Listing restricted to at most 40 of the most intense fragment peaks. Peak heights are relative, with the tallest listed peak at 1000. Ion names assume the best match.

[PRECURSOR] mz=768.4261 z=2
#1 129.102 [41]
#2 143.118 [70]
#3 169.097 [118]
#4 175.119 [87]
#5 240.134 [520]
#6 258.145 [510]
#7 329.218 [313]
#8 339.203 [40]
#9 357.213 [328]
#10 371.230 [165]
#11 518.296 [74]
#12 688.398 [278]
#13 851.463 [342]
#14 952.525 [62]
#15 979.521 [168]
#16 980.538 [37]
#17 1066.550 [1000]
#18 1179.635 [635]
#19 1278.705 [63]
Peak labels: 169.10 b2-18, 175.12 y1, 240.13 b3-18, 258.15 b3, 329.22 a4, 339.20 b4-18, 357.21 b4, 371.23 int SAVI, 518.30 y4, 688.40 y6, 851.46 y7, 979.52 y8, 1066.55 y9, 1179.64 y10, 1278.71 y11
Possible identities:
1. VSAVISQYGLTIER (99%)
Molecular formula: C68H114N18O22
Precursor error: +1.4 ppm
Explained intensity: 96%
Bonds covered: 8 of 13
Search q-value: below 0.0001
Protein's organism: Pseudomonas putida
Residues the ladder does not order: V1-A3, G9-L10, T11-E13

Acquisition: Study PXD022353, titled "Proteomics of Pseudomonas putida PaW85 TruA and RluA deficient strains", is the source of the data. The sample was taken from Pseudomonas putida KT2440. Recorded for this sample: strain: PaW85 (KT2440 isogenic); material: whole cells; genotype: wild type; medium: M9 glucose + casamino acids; time: mid-log phase. Peptides were produced with trypsin as the protease. Spectrometer: LTQ Orbitrap XL.